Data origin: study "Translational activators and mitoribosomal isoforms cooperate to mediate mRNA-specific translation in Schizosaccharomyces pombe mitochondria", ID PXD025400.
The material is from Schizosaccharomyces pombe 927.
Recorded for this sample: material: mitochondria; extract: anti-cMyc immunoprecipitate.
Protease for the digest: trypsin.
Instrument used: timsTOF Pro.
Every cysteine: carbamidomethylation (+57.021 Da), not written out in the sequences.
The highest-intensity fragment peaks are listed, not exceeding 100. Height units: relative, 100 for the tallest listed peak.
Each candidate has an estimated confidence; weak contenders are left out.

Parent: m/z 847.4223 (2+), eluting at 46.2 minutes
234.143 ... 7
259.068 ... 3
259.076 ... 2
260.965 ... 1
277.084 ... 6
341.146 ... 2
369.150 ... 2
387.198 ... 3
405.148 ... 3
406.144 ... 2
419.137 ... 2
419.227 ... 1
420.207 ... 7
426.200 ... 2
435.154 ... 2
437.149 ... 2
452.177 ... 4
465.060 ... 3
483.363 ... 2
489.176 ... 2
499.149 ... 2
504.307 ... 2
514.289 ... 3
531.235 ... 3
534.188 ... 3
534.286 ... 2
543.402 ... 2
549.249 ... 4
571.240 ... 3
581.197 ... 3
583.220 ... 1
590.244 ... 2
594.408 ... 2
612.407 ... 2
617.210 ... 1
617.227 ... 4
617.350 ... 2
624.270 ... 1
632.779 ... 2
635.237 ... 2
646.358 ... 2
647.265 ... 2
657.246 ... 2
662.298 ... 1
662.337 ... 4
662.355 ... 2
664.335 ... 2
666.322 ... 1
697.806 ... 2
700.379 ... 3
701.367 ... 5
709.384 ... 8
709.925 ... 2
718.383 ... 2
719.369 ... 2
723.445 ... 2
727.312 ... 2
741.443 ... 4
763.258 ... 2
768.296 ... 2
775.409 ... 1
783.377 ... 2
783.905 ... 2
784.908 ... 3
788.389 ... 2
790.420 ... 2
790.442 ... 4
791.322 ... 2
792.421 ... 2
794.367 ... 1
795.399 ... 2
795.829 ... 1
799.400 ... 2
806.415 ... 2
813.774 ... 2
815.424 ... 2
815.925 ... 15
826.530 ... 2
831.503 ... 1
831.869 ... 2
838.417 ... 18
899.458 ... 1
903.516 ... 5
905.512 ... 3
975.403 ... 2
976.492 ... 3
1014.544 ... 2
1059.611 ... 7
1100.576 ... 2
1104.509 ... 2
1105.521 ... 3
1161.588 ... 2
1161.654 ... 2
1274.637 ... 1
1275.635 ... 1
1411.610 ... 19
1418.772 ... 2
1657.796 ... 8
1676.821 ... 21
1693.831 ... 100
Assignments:
* 234.143 = y2 +SK
* 420.207 = y4 +GE
* 549.249 = y5 +E
* 662.337 = y6 +L
* 790.420 = y7 +K
* 903.516 = y8 +I
* 1059.611 = y10 +GV
* 709.384 = y13^2+ +QET
* 277.084 = b2 +EM(ox)
* 405.148 = b3 +Q
* 534.188 = b4 +E
* 635.237 = b5 +T
* 791.322 = b7 +GV
* 1274.637 = b11
* 666.322 = b12^2+ +G
* 531.235 = y5-H2O
* 387.198 = y7-NH3^2+
* 700.379 = y13-H2O^2+
* 259.076 = b2-H2O
* 341.146 = b3-CH4SO
* 571.240 = b5-CH4SO
* 617.227 = b5-H2O
* 815.424 = prec-CH4SO^2+
* 838.417 = prec-H2O^2+
* 1693.831 = prec
* 1275.635 = b11 M+1
Interpretation: EM(ox)QETGVIKLEGESK
Assignment confidence: 0.99
Other contenders: none
PTMs: oxidation on M2; Calculated monoisotopic mass: 1692.8240 Da; Precursor mass error: +3.6 ppm; Explained intensity: 50%; Species: Schizosaccharomyces pombe; Order taken from the database: E1-M2, G6-V7, S14-K15